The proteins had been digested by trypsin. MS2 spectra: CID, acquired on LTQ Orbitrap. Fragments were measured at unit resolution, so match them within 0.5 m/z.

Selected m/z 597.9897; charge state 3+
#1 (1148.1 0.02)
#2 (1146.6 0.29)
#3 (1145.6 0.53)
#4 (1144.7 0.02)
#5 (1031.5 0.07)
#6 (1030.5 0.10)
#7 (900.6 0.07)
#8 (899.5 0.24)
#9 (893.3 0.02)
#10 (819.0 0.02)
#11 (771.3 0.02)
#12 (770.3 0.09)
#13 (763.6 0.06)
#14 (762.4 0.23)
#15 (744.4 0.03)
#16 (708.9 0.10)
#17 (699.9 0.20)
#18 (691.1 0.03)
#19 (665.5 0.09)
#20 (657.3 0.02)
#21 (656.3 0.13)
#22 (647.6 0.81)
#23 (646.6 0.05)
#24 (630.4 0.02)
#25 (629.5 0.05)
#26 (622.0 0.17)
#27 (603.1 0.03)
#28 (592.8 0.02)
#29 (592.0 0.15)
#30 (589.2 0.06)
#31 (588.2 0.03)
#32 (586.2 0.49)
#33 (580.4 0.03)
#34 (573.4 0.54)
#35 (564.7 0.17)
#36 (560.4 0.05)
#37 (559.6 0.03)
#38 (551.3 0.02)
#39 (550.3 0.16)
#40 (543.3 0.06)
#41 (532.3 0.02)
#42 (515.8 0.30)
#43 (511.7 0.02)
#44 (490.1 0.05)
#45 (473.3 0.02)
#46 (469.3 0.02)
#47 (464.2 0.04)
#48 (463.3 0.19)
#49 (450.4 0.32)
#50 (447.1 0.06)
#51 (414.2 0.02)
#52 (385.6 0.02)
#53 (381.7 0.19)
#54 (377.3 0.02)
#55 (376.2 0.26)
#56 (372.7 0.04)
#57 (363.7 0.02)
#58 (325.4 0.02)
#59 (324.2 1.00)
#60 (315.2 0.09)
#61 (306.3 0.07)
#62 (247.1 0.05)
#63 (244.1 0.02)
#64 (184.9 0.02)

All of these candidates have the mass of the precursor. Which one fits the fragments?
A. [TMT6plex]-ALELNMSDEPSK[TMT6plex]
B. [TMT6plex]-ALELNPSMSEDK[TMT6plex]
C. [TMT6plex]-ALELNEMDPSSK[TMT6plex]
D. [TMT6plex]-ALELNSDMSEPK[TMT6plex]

Which one? C, [TMT6plex]-ALELNEMDPSSK[TMT6plex]. Matches (b and y ions) = 8 for A, 7 for B, 17 for C and 7 for D.

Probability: 0.99
Fragment ions: y1 (376.2) | y2 (463.3) | y3 (550.3) | y4 (647.6) | y4^2 (324.2) | y5 (762.4) | y5^2 (381.7) | b2 (414.2) | b3 (543.3) | b5 (770.3) | b6 (899.5) | b6^2 (450.4) | b7 (1030.5) | b7^2 (515.8) | b8 (1145.6) | b8^2 (573.4) | b9^2 (622.0) | b10^2 (665.5) | b11^2 (708.9) | y3-H2O (532.3) | y5-H2O (744.4) | b11-H2O^2 (699.9) | b8-H2O^2 or b8-NH3^2 (564.7) | b4 or b10-H2O^2 (656.3) | precursor-H2O^3 (592.0) | y1 isotope (377.3) | y2 isotope (464.2) | y3 isotope (551.3) | y5 isotope (763.6) | b5 isotope (771.3) | b6 isotope (900.6) | b7 isotope (1031.5) | b8 isotope (1146.6)